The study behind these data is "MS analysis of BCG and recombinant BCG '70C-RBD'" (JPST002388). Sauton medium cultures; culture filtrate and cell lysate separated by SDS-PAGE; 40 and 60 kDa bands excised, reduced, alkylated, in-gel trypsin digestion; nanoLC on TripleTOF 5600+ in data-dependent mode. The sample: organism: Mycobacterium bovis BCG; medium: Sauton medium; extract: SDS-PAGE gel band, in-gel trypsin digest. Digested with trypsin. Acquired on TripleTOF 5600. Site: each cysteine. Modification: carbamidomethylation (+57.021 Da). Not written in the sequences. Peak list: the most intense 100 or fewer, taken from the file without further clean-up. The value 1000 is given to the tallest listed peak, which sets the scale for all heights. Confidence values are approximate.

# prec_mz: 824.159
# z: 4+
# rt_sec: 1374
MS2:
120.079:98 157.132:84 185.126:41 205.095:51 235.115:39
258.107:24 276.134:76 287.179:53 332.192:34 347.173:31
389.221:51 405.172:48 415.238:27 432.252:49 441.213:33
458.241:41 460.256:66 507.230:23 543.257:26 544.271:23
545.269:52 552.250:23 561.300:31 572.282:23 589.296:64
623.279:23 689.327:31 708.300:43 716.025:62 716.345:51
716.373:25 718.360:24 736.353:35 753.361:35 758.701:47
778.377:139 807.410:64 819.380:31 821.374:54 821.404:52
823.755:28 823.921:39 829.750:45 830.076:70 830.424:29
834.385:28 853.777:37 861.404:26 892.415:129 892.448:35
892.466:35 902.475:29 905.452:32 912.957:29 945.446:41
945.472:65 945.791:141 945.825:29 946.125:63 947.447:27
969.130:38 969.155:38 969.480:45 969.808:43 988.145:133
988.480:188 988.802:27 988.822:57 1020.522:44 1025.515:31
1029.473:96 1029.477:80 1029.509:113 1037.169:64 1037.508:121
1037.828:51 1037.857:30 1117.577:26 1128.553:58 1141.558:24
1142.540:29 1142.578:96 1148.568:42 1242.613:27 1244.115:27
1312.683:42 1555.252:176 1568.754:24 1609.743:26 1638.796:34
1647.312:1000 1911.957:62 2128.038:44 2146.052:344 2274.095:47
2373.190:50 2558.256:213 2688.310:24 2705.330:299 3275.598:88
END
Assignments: 120.08 imm F, 157.13 a2, 185.13 b2, 205.10 int. FG, 235.12 int. PH, 258.11 int. GAE, 276.13 int. FGA, 332.19 b3, 389.22 b4, 405.17 int. FGAE, 441.21 y4-NH3, 458.24 y4, 460.26 b5, 545.27 y5, 561.30 a6, 589.30 b6, 708.30 y6, 716.03 y21³⁺, 718.36 b7-H2O, 736.35 b7, 758.70 y22³⁺, 807.41 b8, 821.37 y7, 829.75 y24³⁺, 830.08 y24³⁺ M+1, 830.42 y24³⁺ M+2, 892.42 y8, 902.48 y26³⁺, 912.96 y18²⁺, 945.47 y27³⁺, 945.79 y27³⁺ M+1, 946.13 y27³⁺ M+2, 947.45 b19-NH3²⁺, 969.13 y28³⁺, 969.48 y28³⁺ M+1, 969.81 y28³⁺ M+2, 988.15 y29³⁺, 988.48 y29³⁺ M+1, 988.80 y29³⁺ M+2, 988.82 y29³⁺ M+2, 1020.52 b10, 1029.48 y9, 1037.17 y30³⁺, 1037.51 y30³⁺ M+1, 1037.83 y30³⁺ M+2, 1037.86 y30³⁺ M+2, 1128.55 y22-H2O²⁺, 1142.58 y10, 1148.57 b11, 1244.12 y24²⁺, 1312.68 y12, 1555.25 y30²⁺, 1568.75 y15, 1647.31 p²⁺, 1911.96 y19, 2128.04 y21-H2O, 2146.05 y21, 2274.10 y22, 2373.19 y23, 2558.26 y25, 2688.31 y26-NH3, 2705.33 y26
Proposed sequence: ALFGAEFANVQPHSGAQANAAVLHALM[+31.9898]SPGER [0.90]
Elemental formula: C143H221N43O45S
Monoisotopic mass: 3292.6047 Da
Matched intensity: 77%
Backbone bonds with an ion: 21 of 31
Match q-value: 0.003